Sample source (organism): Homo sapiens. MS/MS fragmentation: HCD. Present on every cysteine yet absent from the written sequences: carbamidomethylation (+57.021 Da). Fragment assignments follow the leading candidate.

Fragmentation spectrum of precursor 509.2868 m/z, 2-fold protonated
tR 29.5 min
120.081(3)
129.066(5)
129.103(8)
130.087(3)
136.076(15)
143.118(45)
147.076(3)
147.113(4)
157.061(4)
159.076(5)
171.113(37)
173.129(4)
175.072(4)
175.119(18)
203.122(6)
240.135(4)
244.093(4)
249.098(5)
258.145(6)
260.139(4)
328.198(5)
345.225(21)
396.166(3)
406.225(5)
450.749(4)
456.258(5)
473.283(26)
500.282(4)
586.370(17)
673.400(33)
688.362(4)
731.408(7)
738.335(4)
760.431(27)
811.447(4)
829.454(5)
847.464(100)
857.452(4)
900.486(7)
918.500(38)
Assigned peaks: y1 (175.119), y3 (345.225), y4 (473.283), y5 (586.370), y6 (673.400), y7 (760.431), y8 (847.464), y9 (918.500), b2 (171.113), b3 (258.145), y3-NH3 (328.198), y4-NH3 (456.258), y8-H2O (829.454), y9-H2O (900.486), y9-H2O++ (450.749), b3-H2O (240.135), a2 (143.118), p-H2O++ (500.282), SS-CO internal (147.076), SS-H2O internal (157.061), AS internal (159.076), SS internal (175.072)
Top candidate: VASSSLQGLR
Match probability: 0.99
Other contenders: none in contention
Mods: none
Chemical formula: C42H76N14O15
Error: -2.4 ppm
Matched intensity: 81%
From protein: Nyctalopin (NYX, Q9GZU5)
Location: 192-201
Measured neutral mass: 1016.559 Da